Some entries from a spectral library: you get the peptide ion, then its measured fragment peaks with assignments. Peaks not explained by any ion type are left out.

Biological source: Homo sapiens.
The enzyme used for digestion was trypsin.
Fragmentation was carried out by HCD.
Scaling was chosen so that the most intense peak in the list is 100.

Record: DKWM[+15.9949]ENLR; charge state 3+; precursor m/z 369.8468
(288.204 100)(y2)  (402.247 75)(y3)  (531.290 60)(y4)  (175.120 51)(y1)  (226.120 48)(b2-H2O)  (514.266 25)(y4-NH3)  (385.223 20)(y3-NH3)  (159.092 18)(immonium W)
(244.130 15)(b2)  (577.245 11)(b4)  (430.213 11)(b3)  (348.516 10)(parent-CH4SO+++)  (678.323 9)(y5)  (614.330 9)(y5-CH4SO)  (334.123 9)(internal-WM[+15.9949])  (424.195 8)(y6-NH3++)
(158.093 7)(y1-NH3)
Probability: 0.99

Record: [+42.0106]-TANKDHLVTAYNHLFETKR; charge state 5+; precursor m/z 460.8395
(680.370 100)(y5)  (202.633 81)(y3++)  (690.351 79)(y11++)  (175.118 72)(y1)  (136.075 70)(immonium Y)  (110.071 66)(immonium H)  (604.313 64)(y9++)  (639.829 51)(y10++)
(793.453 49)(y6)  (253.091 47)(internal-DH)  (682.345 42)(y11-NH3++ M+1)  (251.149 40)(internal-HL)  (465.759 39)(y7++)  (533.300 38)(y4)  (404.259 36)(y3)  (366.177 32)(internal-DHL)
(709.323 31)(b6)  (522.782 27)(y8++)  (120.081 26)(immonium F)  (681.842 25)(y11-NH3++)  (303.212 17)(y2)  (144.065 14)(b1)  (355.165 13)(b6++)  (411.706 12)(b7++)
Probability: 0.99

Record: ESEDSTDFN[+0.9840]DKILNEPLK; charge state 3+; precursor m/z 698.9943
(666.364 100)(y11++)  (817.916 88)(y14++)  (199.071 86)(b2-H2O)  (875.930 83)(y15++ M+1)  (713.419 81)(y6)  (592.829 77)(y10++)  (774.402 75)(y13++)  (357.249 75)(y3)
(535.317 70)(y9++)  (723.877 68)(y12++)  (875.432 67)(y15++)  (826.504 49)(y7)  (1069.632 44)(y9)  (217.082 42)(b2)  (1184.654 41)(y10)  (129.102 41)(y1-H2O)
(443.141 38)(b4-H2O)  (328.114 38)(b3-H2O)  (600.335 37)(y5)  (189.087 36)(a2)  (245.076 35)(internal-ED)  (530.173 33)(b5-H2O)  (147.113 31)(y1)  (939.949 28)(y16++)
(866.427 22)(y15-H2O++)  (954.600 22)(y8)  (120.081 21)(immonium F)  (227.066 18)(internal-ED-H2O)
Probability: 0.99

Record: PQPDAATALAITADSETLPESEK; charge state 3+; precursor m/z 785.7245
(589.283 100)(y5)  (936.478 44)(b10)  (752.354 36)(b8)  (226.119 35)(b2)  (1134.526 32)(y10)  (1205.555 31)(y11)  (702.363 28)(y6)  (1306.594 27)(y12)
(363.186 18)(y3)  (1019.485 16)(y9)  (663.307 13)(b7-H2O)  (580.271 9)(b6)  (865.434 8)(b9)  (509.235 7)(b5)  (932.459 7)(y8)  (803.419 7)(y7)
(1050.560 7)(b11 M+1)  (1419.664 6)(y13)  (438.198 6)(b4)  (1049.553 6)(b11)  (288.119 5)(internal-TAD)  (919.458 5)(b10-NH3)  (527.243 5)(internal-PDAATA)  (734.349 5)(b8-H2O)
Probability: 0.99